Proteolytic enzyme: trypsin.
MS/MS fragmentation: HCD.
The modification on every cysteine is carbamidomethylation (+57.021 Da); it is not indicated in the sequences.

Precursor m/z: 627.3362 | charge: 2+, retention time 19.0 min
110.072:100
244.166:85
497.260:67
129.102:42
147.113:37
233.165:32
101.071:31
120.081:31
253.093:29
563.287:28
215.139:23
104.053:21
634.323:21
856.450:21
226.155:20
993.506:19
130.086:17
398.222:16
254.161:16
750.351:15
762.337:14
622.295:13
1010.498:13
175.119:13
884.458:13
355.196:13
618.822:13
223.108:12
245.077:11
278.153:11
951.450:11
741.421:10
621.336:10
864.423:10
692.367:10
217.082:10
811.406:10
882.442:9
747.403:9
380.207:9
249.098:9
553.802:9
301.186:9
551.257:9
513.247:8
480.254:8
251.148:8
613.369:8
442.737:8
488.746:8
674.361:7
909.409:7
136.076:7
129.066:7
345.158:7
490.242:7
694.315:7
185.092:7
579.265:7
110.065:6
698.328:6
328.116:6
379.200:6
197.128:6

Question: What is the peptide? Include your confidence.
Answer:
- FIHDQGLAQPK [secure]

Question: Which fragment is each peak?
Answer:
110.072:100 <imm(H)>
244.166:85 <y2>
497.260:67 <y9++>
129.102:42 <y1-H2O>
147.113:37 <y1>
233.165:32 <a2>
101.071:31 <imm(Q)>
120.081:31 <imm(F)>
253.093:29 <internal HD>
563.287:28 <?>
215.139:23 <?>
104.053:21 <?>
634.323:21 <?>
856.450:21 <y8>
226.155:20 <y2-H2O>
993.506:19 <y9>
130.086:17 <y1-NH3>
398.222:16 <b3>
254.161:16 <?>
750.351:15 <?>
762.337:14 <?>
622.295:13 <?>
1010.498:13 <b9>
175.119:13 <?>
884.458:13 <?>
355.196:13 <y3-NH3>
618.822:13 <p-NH3++>
223.108:12 <?>
245.077:11 <?>
278.153:11 <?>
951.450:11 <?>
741.421:10 <y7>
621.336:10 <?>
864.423:10 <b8-H2O>
692.367:10 <?>
217.082:10 <?>
811.406:10 <b7>
882.442:9 <b8>
747.403:9 <?>
380.207:9 <b3-H2O>
249.098:9 <?>
553.802:9 <y10++>
301.186:9 <?>
551.257:9 <?>
513.247:8 <b4>
480.254:8 <?>
251.148:8 <internal IH>
613.369:8 <y6>
442.737:8 <?>
488.746:8 <y9-NH3++>
674.361:7 <?>
909.409:7 <?>
136.076:7 <?>
129.066:7 <?>
345.158:7 <?>
490.242:7 <?>
694.315:7 <?>
185.092:7 <?>
579.265:7 <?>
110.065:6 <?>
698.328:6 <b6>
328.116:6 <?>
379.200:6 <?>
197.128:6 <?>
Apparently also in the isolation window: EIQHLAPSTMK/2 at m/z 627.83, with 278.15 y2, 379.20 y3, 563.29 y5, 621.34 b5, 634.32 y6, 747.40 y7